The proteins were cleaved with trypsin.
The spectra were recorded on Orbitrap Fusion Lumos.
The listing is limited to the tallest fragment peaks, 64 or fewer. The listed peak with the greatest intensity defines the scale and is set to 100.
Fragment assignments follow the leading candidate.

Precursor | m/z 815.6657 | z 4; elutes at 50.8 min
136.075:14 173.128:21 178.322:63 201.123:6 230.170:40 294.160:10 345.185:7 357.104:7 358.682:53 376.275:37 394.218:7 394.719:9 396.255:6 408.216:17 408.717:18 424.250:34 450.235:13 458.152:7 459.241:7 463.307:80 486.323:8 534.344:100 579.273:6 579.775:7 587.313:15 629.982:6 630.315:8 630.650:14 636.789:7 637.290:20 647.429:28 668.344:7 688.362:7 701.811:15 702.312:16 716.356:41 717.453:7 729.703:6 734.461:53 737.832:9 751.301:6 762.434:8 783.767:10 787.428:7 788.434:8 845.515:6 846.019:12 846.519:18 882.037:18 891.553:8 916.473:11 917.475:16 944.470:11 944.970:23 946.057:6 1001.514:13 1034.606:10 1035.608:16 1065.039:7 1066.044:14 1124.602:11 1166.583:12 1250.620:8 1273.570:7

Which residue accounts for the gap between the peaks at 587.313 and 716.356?
Subtraction gives 129.043, which matches the residue mass of glutamate (E) (129.043).

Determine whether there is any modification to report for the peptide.
Yes. Modification entry: a TMT 6/10/11-plex tag on the N-terminus, phosphorylation on S8, a TMT 6/10/11-plex tag on K14 and a TMT 6/10/11-plex tag on K25.

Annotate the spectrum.
y1 at 376.275; y2 at 463.307; y3 at 534.344; y4 at 647.429; y5 at 734.461; y9 at 1034.606; y13++ at 845.515; b2 at 424.250; b3 at 587.313; b3++ at 294.160; b4 at 716.356; b4++ at 358.682; b5++ at 408.216; b6 at 916.473; b9-H3PO4++ at 579.273; b10-H3PO4++ at 636.789; a2 at 396.255; a4 at 688.362; internal VT-CO at 173.128; internal VT at 201.123; internal AGK[TMT6plex] at 486.323; imm Y at 136.075; cleaved tag at 230.170; b5++ isotope at 408.717; b9-H3PO4++ isotope at 579.775; y13++ isotope at 846.019; y13++ 2nd isotope at 846.519

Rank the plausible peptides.
1) [TMT6plex]-GHYEVTGS[Phospho]DDEAGK[TMT6plex]LQGSGVSLASK[TMT6plex]	fairly high
2) [TMT6plex]-GHYEVT[Phospho]GSDDEAGK[TMT6plex]LQGSGVSLASK[TMT6plex]	very low

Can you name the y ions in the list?
y1, y2, y3, y4, y5, y9 and y13.

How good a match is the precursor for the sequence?
Compared with the calculated m/z (815.6667), the error amounts to -1.3 ppm.